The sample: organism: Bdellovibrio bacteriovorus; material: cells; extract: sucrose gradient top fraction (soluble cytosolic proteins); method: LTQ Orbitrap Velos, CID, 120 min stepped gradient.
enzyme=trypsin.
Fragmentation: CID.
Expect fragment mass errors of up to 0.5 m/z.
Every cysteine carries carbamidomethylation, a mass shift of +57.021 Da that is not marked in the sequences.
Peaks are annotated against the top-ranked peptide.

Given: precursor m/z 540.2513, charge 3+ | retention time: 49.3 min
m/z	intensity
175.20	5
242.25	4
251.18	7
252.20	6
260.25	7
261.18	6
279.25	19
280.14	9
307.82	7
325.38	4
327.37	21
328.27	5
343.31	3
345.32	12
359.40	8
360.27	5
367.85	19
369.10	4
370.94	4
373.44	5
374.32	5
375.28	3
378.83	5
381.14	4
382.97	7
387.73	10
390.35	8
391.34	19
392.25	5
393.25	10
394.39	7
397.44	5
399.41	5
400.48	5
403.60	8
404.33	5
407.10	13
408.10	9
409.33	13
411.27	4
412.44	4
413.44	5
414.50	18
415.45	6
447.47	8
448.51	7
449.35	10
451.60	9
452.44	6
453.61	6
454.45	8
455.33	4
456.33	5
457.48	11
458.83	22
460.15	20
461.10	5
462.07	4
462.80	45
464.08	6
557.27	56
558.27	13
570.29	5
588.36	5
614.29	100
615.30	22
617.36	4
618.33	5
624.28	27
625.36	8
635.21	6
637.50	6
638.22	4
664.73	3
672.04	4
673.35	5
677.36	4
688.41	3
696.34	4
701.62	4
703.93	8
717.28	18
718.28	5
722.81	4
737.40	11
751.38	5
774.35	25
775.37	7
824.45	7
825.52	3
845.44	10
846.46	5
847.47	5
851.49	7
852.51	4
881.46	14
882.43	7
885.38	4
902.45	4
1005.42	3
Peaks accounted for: y1 = 175.20 | y3 = 345.32 | y4 = 460.15 | y5 = 557.27 | y5^2 = 279.25 | y6 = 614.29 | y7 = 774.35 | y7^2 = 387.73 | y8 = 902.45 | y8^2 = 451.60 | b4 = 407.10 | b5 = 570.29 | b6 = 717.28 | b6^2 = 359.40 | b7 = 845.44 | b8 = 1005.42 | y4+i = 461.10 | y5+i = 558.27 | y6+i = 615.30 | b6+i = 718.28 | y7+i = 775.37 | b7+i = 846.46
Assignment: VLHGYM[Oxidation]QCGPDAVR, probability 0.99
Mods: oxidation on M6; Chemical formula: C68H107N21O21S2; Monoisotopic mass: 1617.7392 Da; Precursor mass error: -4.4 ppm; Share of listed intensity explained: 39%; Bond coverage: 9 of 13; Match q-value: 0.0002; Protein match: Enoyl-CoA hydratase (B9G79_01625, A0A1Z3N4E6); Location: 194-207; Stretches of unproven order: V1-G4, A12-V13